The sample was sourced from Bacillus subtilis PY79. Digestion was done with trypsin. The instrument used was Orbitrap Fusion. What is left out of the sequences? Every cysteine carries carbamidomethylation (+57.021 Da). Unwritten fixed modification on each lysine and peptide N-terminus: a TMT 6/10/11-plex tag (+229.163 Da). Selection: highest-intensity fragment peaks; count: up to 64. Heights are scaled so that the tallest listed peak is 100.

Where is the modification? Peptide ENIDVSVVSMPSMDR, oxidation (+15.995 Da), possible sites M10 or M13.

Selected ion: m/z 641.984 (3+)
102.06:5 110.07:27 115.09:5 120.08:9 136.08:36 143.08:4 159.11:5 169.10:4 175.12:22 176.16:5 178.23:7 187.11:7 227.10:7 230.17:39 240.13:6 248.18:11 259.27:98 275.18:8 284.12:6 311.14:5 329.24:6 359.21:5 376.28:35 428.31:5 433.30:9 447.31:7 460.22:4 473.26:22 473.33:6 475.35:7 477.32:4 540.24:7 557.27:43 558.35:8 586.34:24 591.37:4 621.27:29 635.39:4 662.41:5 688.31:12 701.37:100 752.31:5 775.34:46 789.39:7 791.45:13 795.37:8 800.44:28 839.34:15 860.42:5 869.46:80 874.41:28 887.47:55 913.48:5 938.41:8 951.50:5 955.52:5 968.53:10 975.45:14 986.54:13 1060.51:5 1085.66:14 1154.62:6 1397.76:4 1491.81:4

Site: M13. Peptide: ENIDVSVVSMPSM[Oxidation]DR. The fragment evidence, y5++ at 311.14 and y5 at 621.27, agrees with M13 but not with M10.

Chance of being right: 0.99
Peak assignments: b4 701.37, b6-H2O 869.46, b6 887.47, y7-CH4SO 775.34, y5-CH4SO 557.27, intact tag 230.17, y5 621.27, b5 800.44, y8-CH4SO 874.41, b3 586.34, y1 175.12, b2 473.26, y7 839.34, b7 986.54, y6-CH4SO 688.31, b7-H2O 968.53, a3 558.35, y8 938.41, int. VS 187.11, b9-H2O 1154.62, b1 359.21, y10-CH4SO 1060.51, y6 752.31, Imm-E 102.06, y5++ 311.14, int. VS-CO 159.11, int. VS-H2O 169.10